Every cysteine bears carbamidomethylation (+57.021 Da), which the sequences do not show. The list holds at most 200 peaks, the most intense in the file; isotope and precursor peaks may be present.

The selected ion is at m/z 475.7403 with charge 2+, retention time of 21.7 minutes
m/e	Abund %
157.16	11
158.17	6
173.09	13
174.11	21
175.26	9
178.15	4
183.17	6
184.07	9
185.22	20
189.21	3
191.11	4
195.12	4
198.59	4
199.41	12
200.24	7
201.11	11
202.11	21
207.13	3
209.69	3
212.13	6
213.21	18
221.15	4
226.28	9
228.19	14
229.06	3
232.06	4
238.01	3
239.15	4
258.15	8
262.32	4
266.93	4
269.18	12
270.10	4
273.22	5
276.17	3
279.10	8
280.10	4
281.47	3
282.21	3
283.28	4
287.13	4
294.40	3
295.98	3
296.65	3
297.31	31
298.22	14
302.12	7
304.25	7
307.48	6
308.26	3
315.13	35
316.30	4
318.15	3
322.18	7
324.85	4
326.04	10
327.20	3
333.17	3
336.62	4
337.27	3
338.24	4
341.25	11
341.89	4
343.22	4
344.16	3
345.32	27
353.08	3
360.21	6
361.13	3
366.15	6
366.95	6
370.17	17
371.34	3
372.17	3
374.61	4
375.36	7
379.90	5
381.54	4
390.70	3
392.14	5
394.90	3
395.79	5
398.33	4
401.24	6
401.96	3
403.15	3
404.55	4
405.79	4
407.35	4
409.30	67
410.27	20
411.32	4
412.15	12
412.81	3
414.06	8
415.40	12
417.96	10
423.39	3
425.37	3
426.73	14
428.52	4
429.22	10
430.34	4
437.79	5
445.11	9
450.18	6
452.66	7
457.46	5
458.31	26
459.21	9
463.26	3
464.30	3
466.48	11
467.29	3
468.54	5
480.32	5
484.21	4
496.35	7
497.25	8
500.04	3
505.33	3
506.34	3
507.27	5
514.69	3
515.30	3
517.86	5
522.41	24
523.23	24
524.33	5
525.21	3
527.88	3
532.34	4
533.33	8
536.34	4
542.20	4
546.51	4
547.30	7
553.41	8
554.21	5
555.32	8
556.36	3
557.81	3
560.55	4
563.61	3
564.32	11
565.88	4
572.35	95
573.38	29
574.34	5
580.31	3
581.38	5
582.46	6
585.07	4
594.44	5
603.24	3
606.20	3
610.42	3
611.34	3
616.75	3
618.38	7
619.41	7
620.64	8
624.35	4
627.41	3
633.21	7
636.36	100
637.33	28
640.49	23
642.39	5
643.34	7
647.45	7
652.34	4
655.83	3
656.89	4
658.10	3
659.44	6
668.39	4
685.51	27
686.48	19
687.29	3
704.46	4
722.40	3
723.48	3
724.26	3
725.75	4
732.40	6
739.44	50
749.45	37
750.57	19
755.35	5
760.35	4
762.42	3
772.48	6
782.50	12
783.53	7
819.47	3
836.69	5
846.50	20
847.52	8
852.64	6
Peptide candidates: {"NSLNISM[Oxidation]R": 0.99}
Elemental formula: C37H67N13O14S; Calculated monoisotopic mass: 949.4651 Da; Matched intensity: 26%; Backbone bonds with an ion: 5 of 7; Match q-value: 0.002
Explained peaks:
y1-H2O	157.16
a2	174.11
b2-H2O	184.07
b2	202.11
b3-H2O	297.31
b3	315.13
y2	322.18
y3	409.30
y3 iso1	410.27
b4	429.22
b4 iso1	430.34
y4	522.41
y5	636.36
y5 iso1	637.33
y6	749.45
y6 iso1	750.57

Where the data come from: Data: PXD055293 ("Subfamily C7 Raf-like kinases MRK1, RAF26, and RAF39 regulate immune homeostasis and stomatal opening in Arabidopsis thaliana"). Sample organism: Arabidopsis thaliana. Affinity proteomics to find proteins associated with the calcium-dependent protein kinase CPK28 in Arabidopsis. YFP-tagged CPK28 was immunoprecipitated from complementing transgenic lines and compared with control baits CPK5-YFP, NSL1-YFP and Lti6B-GFP across three independent experimental replicates. Experimental condition: extract: anti-GFP immunoprecipitation. Peptides were generated by digestion with trypsin. Data were collected on Orbitrap Fusion. Fragment m/z values are accurate only to about 0.5.